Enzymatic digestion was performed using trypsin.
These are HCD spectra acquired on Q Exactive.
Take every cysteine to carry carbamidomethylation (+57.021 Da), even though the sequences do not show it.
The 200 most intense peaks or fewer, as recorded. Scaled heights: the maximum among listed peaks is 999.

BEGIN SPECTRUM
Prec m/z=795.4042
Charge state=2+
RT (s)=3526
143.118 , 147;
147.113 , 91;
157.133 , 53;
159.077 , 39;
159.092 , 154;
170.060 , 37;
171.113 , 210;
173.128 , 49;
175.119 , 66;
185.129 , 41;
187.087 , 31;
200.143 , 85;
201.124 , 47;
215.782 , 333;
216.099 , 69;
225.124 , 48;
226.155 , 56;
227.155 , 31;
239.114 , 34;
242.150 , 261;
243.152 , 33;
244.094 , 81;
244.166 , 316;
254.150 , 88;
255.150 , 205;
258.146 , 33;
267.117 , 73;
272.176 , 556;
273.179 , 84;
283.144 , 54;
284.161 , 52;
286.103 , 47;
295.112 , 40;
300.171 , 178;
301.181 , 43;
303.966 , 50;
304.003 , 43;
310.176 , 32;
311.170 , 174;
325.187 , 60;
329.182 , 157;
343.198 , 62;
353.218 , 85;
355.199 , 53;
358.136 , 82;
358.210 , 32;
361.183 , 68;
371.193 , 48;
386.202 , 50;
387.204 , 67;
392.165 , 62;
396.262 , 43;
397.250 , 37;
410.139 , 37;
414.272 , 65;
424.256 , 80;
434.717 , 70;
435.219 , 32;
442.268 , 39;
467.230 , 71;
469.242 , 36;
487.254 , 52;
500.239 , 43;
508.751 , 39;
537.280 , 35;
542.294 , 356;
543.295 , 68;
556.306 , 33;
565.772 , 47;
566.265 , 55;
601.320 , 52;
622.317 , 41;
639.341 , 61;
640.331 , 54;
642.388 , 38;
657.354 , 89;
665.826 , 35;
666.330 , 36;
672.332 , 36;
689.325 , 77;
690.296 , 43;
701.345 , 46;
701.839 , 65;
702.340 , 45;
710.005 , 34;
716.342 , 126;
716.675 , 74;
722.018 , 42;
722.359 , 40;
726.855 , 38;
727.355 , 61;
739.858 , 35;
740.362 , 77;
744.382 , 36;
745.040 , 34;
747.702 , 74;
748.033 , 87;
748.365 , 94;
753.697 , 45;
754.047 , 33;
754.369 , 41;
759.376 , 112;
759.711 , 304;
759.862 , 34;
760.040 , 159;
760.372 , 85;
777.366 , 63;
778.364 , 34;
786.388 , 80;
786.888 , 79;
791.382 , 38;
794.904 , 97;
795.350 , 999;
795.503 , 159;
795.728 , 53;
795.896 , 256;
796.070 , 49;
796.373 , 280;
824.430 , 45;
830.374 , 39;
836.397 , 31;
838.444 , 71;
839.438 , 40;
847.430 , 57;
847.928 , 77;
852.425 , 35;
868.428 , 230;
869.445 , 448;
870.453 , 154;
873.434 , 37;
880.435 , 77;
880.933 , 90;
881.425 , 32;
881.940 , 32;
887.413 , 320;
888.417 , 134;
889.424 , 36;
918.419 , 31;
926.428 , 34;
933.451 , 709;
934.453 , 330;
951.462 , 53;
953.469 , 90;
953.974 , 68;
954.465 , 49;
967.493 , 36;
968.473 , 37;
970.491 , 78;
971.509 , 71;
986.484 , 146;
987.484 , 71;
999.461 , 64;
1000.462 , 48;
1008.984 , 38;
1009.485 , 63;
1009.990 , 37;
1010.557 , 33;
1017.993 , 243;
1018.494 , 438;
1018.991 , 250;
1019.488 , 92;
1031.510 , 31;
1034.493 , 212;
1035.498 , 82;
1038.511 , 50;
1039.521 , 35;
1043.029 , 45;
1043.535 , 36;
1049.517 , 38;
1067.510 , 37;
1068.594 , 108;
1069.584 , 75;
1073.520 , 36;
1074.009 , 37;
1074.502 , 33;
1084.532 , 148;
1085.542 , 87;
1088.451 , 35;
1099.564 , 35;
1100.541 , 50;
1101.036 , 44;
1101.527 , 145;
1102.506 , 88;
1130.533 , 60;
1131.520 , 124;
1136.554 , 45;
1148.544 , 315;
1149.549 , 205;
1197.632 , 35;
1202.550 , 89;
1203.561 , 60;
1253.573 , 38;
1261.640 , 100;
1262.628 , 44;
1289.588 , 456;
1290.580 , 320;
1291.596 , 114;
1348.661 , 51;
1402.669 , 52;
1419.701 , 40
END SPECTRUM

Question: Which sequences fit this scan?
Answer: AVASLNTPFM(ox)PSNPK
Posterior probability: 99%

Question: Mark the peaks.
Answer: a2 at 143.118, y1 at 147.113, b2 at 171.113, y2-H2O at 226.155, b3 at 242.150, b3 M+1 at 243.152, y2 at 244.166, int(VAS) at 258.146, b4-H2O at 311.170, b4 at 329.182, y3 at 358.210, int(ASLN) at 386.202, int(PFM(ox)) at 392.165, a5 at 414.272, b5-H2O at 424.256, b5 at 442.268, y8++ at 467.230, y9-H2O++ at 508.751, y5 at 542.294, y5 M+1 at 543.295, b6 at 556.306, y10-H2O++ at 565.772, y10-NH3++ at 566.265, y11-H2O++ at 622.317, b7-H2O at 639.341, b7-NH3 at 640.331, b7 at 657.354, y12-H2O++ at 665.826, y12-H2O++ M+1 at 666.330, y6 at 689.325, int(PFM(ox)PSN) at 690.296, y13-H2O++ at 701.345, y13-NH3++ at 701.839, y13-NH3++ M+1 at 702.340, parent-H2O++ at 786.388, parent-H2O++ M+1 at 786.888, y7 at 836.397, y8 at 933.451, y8 M+1 at 934.453, y9 at 1034.493, y9 M+1 at 1035.498, y10-H2O at 1130.533, y10-NH3 at 1131.520, y10 at 1148.544, y10 M+1 at 1149.549, y11-CH4SO at 1197.632, y11 at 1261.640, y12 at 1348.661, y13-NH3 at 1402.669, y13 at 1419.701
Probable co-eluting peptide: WLSTDVGNDVEEPK, charge 2, m/z 794.88; its peaks: b2 at 300.171, b3 at 387.204, y5 at 601.320, y6 at 716.342, y8 at 887.413, y9 at 986.484, y11 at 1202.550, y12 at 1289.588